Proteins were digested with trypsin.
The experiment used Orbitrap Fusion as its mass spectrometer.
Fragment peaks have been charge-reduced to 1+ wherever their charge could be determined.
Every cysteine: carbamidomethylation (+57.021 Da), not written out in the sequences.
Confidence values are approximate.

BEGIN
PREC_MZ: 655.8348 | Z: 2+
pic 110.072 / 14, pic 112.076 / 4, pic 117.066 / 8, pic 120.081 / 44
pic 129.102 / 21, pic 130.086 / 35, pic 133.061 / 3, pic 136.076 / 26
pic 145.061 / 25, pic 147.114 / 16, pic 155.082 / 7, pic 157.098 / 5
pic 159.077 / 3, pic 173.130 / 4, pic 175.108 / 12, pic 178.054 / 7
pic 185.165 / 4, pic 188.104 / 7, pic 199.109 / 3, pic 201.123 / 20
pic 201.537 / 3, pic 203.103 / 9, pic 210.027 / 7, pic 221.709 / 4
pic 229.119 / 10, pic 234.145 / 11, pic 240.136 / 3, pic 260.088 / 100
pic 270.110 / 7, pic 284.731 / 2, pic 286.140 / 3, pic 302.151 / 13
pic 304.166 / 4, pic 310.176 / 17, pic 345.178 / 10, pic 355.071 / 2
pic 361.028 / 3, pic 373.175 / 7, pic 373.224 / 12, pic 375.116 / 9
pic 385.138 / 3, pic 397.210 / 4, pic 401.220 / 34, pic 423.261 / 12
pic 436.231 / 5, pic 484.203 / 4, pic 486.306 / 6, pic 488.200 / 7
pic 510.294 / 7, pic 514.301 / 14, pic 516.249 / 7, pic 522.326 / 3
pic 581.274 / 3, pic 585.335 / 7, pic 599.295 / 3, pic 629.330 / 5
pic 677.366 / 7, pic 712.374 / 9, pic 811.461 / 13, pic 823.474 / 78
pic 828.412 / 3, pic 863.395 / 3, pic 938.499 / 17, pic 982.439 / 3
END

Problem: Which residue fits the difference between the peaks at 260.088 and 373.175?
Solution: Subtraction gives 113.087, which matches the residue mass of leucine or isoleucine (L/I) (113.084).

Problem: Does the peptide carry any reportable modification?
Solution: No modification to report.

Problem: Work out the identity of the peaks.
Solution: 147.114: y1+ +K | 310.176: y2+ +Y | 423.261: y3+ +I | 522.326: y4+ +V | 823.474: y7+ +PGF | 938.499: y8+ +D | 145.061: b2+ +SG | 260.088: b3+ +D | 373.175: b4+ +L | 488.200: b5+ +D | 129.102: y1-H2O+ | 130.086: y1-NH3+ | 117.066: a2+ | 345.178: a4+ | 155.082: int PG | 201.123: int DL-CO | 229.119: int DL | 270.110: int DPG | 286.140: int GDL | 302.151: int PGF | 304.166: int GFV | 401.220: int PGFV | 514.301: int PGFVI | 677.366: int PGFVIY | 120.081: imm. F | 136.076: imm. Y

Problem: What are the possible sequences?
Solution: SGDLDPGFVIYK 99%

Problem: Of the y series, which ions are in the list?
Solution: y1, y2, y3, y4, y7 and y8.